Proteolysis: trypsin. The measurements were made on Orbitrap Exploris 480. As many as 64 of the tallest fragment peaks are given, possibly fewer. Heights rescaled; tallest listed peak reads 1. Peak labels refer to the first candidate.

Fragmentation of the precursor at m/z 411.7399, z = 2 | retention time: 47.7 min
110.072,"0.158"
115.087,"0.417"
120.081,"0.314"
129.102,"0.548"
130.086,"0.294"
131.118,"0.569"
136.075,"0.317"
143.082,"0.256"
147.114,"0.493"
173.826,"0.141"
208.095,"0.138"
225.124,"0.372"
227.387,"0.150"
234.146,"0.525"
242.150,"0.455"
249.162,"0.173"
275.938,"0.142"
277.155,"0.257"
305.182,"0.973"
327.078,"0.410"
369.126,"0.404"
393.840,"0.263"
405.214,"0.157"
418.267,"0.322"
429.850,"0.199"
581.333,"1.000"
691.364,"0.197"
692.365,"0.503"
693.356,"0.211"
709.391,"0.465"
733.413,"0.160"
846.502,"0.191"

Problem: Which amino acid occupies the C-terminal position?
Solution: K, that is, lysine.

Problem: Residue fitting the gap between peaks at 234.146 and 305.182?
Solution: The two peaks differ by 71.036; this matches alanine (A), residue mass 71.037.

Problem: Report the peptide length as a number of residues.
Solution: The peptide is 7 residues long.

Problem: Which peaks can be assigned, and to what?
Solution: y(1) +K at 147.11, y(2) +S at 234.15, y(3) +A at 305.18, y(4) +I at 418.27, y(5) +Y at 581.33, y(6) +Q at 709.39, b(2) +LQ at 242.15, b(3) +Y at 405.21, y(1)-H2O at 129.10, y(1)-NH3 at 130.09, y(6)-NH3 at 692.37, b(2)-NH3 at 225.12, YI-CO internal at 249.16, YI internal at 277.16, imm. Y at 136.08

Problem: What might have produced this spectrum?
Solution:
  LQYIASK	secure

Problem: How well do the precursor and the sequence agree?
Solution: We calculate m/z 411.7396, so the error is +0.7 ppm.

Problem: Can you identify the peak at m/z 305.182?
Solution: m/z 305.182 = y(3); the last 3 residues (ASK), charge 1+.

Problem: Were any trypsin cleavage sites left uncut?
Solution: No site was missed.

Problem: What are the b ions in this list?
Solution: b2 and b3.